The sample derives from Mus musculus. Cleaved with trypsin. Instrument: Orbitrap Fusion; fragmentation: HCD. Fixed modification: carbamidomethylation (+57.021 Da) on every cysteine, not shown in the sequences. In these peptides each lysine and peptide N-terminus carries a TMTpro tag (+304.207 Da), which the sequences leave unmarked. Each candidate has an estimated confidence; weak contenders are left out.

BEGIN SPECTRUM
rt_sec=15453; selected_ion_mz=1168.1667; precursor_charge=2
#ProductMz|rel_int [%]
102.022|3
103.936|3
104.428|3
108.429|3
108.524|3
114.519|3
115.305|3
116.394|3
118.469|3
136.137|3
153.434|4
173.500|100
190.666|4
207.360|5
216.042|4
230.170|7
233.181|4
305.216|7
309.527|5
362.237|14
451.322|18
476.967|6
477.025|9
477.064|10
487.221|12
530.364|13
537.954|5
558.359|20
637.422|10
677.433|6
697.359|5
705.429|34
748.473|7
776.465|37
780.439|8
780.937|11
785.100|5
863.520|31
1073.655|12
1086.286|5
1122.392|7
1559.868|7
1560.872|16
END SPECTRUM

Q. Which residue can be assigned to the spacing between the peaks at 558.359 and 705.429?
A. A residue mass of 147.068, that of phenylalanine (F), matches the observed gap of 147.070.

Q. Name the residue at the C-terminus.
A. K (lysine).

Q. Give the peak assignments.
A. 451.322 y_1; 637.422 y_3; 863.520 y_5; 1073.655 y_7; 1559.868 y_11; 780.439 y_11++; 362.237 b_1; 558.359 b_3; 705.429 b_4; 776.465 b_5; 530.364 a_3; 677.433 a_4; 748.473 a_5; 487.221 PPYE internal; 697.359 PPYEPL internal; 305.216 tag ion; 780.937 y_11++ isotope

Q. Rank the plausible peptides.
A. {"GPVFAPPYEPLPESVK": "almost certain"}

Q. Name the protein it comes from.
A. DNA topoisomerase 1 (Top1, Q04750), residues 226 to 241.